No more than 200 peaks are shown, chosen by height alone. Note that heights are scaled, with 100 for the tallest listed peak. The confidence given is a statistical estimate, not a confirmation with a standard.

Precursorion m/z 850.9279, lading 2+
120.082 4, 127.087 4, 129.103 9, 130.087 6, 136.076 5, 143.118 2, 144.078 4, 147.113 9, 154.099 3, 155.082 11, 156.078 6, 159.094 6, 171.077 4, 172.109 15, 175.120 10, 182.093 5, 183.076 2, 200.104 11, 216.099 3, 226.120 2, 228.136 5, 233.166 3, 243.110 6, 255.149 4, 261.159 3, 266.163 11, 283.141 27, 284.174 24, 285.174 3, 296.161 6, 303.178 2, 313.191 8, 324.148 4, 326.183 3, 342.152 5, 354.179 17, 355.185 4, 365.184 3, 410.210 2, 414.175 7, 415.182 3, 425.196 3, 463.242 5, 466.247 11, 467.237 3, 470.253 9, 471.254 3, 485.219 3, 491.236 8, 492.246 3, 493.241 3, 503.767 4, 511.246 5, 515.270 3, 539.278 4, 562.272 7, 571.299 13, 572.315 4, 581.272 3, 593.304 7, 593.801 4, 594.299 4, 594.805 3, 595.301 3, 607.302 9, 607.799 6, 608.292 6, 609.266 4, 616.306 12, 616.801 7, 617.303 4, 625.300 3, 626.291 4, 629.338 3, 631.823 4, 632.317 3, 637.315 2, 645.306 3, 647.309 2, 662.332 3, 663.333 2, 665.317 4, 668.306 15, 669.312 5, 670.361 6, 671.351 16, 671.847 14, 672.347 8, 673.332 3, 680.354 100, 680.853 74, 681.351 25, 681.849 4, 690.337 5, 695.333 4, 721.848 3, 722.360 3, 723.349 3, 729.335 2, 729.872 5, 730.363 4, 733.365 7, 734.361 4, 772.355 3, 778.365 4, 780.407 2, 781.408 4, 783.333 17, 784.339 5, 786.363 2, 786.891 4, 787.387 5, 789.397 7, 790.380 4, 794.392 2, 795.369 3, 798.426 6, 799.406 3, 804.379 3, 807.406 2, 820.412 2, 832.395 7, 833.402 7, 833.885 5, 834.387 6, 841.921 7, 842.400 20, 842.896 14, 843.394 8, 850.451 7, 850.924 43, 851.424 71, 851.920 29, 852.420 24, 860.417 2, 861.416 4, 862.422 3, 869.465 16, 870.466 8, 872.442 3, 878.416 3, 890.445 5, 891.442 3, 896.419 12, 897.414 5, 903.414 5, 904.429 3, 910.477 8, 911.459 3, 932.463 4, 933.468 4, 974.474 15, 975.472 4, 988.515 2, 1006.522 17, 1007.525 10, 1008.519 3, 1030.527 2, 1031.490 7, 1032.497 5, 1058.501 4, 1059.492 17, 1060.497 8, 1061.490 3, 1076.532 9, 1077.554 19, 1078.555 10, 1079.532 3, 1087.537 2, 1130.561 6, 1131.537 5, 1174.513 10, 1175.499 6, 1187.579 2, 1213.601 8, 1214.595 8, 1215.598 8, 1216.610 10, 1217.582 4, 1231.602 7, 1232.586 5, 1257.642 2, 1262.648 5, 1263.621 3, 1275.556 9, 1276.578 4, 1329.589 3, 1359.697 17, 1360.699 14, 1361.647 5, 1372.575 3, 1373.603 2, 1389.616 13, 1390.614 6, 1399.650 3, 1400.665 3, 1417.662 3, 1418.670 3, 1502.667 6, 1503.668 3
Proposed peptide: C(pyrocam)VVPGQAHAQVTWHK - 70%
Annotation: 127.09 (internal-PG-28) | 129.10 (y1-18) | 130.09 (y1-17) | 147.11 (y1) | 155.08 (internal-PG) | 159.09 (immonium W) | 172.11 (internal-QA-28) | 200.10 (internal-QA) | 228.14 (internal-QV) | 266.16 (y2-18) | 283.14 (internal-PGQ) | 284.17 (y2) | 324.15 (internal-WH) | 342.15 (b3) | 354.18 (internal-PGQA) | 355.19 (internal-PGQA M+1) | 425.20 (internal-TWH) | 470.25 (y3) | 471.25 (y3 M+1) | 491.24 (internal-PGQAH) | 503.77 (y8^2+) | 539.28 (y9^2+) | 562.27 (internal-PGQAHA) | 571.30 (y4) | 594.30 (y10-18^2+) | 594.81 (y10-18^2+ M+1) | 607.30 (b12-18^2+) | 607.80 (b12-18^2+ M+1) | 616.31 (b12^2+) | 631.82 (y11^2+) | 670.36 (y5) | 671.35 (y12-18^2+) | 680.35 (y12^2+) | 680.85 (y12^2+ M+1) | 681.35 (y12^2+ M+2) | 681.85 (y12^2+ M+3) | 695.33 (b7) | 729.87 (y13^2+) | 780.41 (y6-18) | 781.41 (y6-17) | 798.43 (y6) | 832.40 (b8) | 833.40 (b8 M+1) | 841.92 (p-18^2+) | 842.40 (p-17^2+) | 842.90 (p-17^2+ M+1) | 843.39 (p-17^2+ M+2) | 850.92 (p^2+) | 851.42 (p^2+ M+1) | 851.92 (p^2+ M+2) | 852.42 (p^2+ M+3) | 869.47 (y7) | 870.47 (y7 M+1) | 903.41 (b9) | 988.52 (y8-18) | 1006.52 (y8) | 1007.53 (y8 M+1) | 1031.49 (b10) | 1032.50 (b10 M+1) | 1077.55 (y9) | 1078.56 (y9 M+1) | 1130.56 (b11) | 1213.60 (b12-18) | 1214.60 (b12-18 M+1) | 1215.60 (b12-18 M+2) | 1216.61 (b12-18 M+3) | 1231.60 (b12) | 1262.65 (y11) | 1359.70 (y12) | 1360.70 (y12 M+1) | 1399.65 (b13-18) | 1400.67 (b13-17) | 1417.66 (b13) | 1418.67 (b13 M+1)

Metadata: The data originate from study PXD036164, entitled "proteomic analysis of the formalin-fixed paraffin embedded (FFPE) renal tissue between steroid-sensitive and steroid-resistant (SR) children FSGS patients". In terms of species, the sample is from Homo sapiens. Recorded for this sample: material: kidney biopsy, formalin-fixed paraffin-embedded; clinical group: focal segmental glomerulosclerosis (children). Enzyme: trypsin. MS instrument: Q Exactive HF | fragmentation: HCD.